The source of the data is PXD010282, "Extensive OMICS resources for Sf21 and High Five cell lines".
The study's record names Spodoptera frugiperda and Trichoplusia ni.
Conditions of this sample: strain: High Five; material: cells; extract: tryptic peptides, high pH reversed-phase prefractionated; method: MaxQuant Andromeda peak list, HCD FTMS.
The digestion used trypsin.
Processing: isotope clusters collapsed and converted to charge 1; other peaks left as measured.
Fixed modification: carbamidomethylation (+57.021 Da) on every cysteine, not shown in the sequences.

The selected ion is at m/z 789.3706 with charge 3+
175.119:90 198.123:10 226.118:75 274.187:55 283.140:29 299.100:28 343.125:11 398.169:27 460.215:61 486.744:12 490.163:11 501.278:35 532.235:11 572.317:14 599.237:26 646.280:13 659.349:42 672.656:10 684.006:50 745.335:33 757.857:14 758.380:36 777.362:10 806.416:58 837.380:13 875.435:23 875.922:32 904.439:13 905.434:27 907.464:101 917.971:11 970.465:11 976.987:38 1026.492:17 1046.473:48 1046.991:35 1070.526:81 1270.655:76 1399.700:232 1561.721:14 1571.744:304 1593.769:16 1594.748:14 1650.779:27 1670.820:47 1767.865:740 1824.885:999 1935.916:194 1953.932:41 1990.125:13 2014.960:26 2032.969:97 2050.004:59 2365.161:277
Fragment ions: 175.119 = y1+, 460.215 = y4+, 646.280 = y6+, 486.744 = y9++, 1270.655 = y12+, 1399.700 = y13+, 757.857 = y14++, 1571.744 = y15+, 1670.820 = y16+, 1767.865 = y17+, 1824.885 = y18+, 976.987 = y19++, 2050.004 = y20+, 599.237 = b7+, 875.435 = y17-H2O++, 875.922 = y17-NH3++, 904.439 = y18-NH3++, 1935.916 = y19-NH3+, 2032.969 = y20-NH3+, 299.100 = b4-H2O+, 777.362 = b9-H2O+, 198.123 = int(PQ-CO), 226.118 = int(PQ), 283.140 = int(GPQ)
Hits:
1. GDSGPQGPVGDEGLQGIRGEP(+15.99)GDR (likely)
Precursor neutral mass: 2365.090 Da